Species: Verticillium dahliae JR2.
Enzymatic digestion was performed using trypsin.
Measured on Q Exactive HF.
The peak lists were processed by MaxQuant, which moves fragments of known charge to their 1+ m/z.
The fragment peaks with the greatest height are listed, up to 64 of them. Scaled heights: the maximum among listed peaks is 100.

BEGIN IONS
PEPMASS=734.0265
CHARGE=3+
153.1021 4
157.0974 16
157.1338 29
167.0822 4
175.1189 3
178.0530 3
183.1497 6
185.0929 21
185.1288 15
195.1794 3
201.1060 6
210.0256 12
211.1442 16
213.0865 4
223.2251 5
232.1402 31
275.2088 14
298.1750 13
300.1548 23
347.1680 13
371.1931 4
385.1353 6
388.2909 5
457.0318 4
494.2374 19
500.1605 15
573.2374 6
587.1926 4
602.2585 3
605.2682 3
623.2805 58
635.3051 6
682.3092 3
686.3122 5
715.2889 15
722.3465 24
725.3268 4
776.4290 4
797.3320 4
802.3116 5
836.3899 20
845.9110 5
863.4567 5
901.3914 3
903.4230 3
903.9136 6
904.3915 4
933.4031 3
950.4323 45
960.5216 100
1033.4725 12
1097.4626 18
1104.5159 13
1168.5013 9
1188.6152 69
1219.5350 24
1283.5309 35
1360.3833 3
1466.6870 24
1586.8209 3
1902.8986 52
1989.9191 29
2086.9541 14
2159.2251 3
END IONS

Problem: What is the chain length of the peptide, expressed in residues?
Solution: The peptide is 21 residues long.

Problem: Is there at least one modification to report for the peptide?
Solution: No modifications to list.

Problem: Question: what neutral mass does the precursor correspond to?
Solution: 2199.058 Da, the result of (m/z minus 1.00728) times 3.

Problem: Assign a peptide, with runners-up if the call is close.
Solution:
1. LPSPDGDDSKPMPSAMGEIKK (99%)

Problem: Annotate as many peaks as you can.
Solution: 183.1497 a2, 211.1442 b2, 275.2088 y2, 298.1750 b3, 300.1548 internal-GEI, 385.1353 internal-PDGD, 388.2909 y3, 500.1605 internal-PDGDD, 573.2374 internal-PSAMGE, 587.1926 internal-PDGDDS, 682.3092 b7, 776.4290 y7, 797.3320 b8, 845.9110 y16^2+, 863.4567 y8, 903.4230 y17^2+, 960.5216 y9, 1188.6152 y11, 1902.8986 y18, 1989.9191 y19, 2086.9541 y20

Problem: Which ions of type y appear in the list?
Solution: y2, y3, y7, y8, y9, y11, y16, y17, y18, y19 and y20.

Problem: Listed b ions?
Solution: b2, b3, b7 and b8.